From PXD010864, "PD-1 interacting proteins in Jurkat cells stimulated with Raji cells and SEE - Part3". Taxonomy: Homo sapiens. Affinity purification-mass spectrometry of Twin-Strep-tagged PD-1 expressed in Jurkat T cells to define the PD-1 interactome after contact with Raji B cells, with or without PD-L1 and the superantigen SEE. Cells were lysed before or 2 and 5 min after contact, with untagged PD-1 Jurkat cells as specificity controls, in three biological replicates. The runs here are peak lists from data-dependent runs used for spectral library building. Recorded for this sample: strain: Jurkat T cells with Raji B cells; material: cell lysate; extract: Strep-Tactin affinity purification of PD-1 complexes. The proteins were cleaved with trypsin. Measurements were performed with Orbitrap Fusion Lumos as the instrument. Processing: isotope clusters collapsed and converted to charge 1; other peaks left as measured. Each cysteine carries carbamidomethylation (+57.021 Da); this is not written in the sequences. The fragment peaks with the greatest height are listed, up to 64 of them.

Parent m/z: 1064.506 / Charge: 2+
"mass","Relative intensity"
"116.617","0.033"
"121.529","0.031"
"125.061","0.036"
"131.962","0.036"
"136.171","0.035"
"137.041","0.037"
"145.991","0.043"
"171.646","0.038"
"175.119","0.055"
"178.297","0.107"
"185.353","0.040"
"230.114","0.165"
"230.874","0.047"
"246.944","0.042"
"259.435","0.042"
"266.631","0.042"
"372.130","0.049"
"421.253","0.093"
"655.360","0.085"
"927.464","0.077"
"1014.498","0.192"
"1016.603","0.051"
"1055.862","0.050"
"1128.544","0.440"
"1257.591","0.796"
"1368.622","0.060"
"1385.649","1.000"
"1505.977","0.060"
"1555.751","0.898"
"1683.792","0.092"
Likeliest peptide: TQSQQGLQENSSGQSFFVR
Estimated confidence: secure
Share of listed intensity explained: 83%
Cleavages seen: 11 of 18
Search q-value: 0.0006
Protein match: B-cell receptor CD22 (CD22, P20273)
Matched peaks: 175.119 y1, 230.114 b2, 421.253 y3, 655.360 y5, 927.464 y8, 1014.498 y9, 1128.544 y10, 1257.591 y11, 1368.622 y12-NH3, 1385.649 y12, 1555.751 y14, 1683.792 y15